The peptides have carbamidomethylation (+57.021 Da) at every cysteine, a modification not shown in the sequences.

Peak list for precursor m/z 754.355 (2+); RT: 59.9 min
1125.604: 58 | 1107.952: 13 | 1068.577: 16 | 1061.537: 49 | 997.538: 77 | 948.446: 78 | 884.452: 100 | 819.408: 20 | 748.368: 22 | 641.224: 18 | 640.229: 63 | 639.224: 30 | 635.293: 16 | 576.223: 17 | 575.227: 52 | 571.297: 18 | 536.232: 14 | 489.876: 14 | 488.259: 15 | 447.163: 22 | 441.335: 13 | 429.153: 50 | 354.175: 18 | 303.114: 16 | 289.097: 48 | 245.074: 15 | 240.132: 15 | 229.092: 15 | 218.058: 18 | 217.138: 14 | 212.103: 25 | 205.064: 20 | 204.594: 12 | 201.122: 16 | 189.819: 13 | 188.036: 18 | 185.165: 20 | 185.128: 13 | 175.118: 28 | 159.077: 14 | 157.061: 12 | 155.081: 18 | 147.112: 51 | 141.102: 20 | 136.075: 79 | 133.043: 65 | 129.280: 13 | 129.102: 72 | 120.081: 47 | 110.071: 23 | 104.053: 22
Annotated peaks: 104.053 (Imm-M) | 133.043 (Imm-C(cam)) | 159.077 (b2) | 175.118 (y1) | 289.097 (int(CGA)) | 429.153 (b5-H2O) | 447.163 (b5) | 488.259 (y4) | 571.297 (y5-CH4SO) | 635.293 (y5) | 748.368 (y6) | 819.408 (y7) | 884.452 (y8-CH4SO) | 948.446 (y8) | 997.538 (y9-CH4SO) | 1061.537 (y9) | 1068.577 (y10-CH4SO) | 1125.604 (y11-CH4SO)
Leading candidate: TGCGAIEAIM(+15.99)QGQR [very high]
Mods: oxidation on M10
Elemental formula: C59H102N20O22S2
Share of listed intensity explained: 47%
Backbone bonds with an ion: 8 of 13
Observed mass: 1506.695 Da
Residues the ladder does not order: T1-G2, C3-A5, Q11-Q13

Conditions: Recorded for this sample: organism: human gut metagenome; material: feces. The peptides come from proteins digested with trypsin. MS instrument: Q Exactive HF.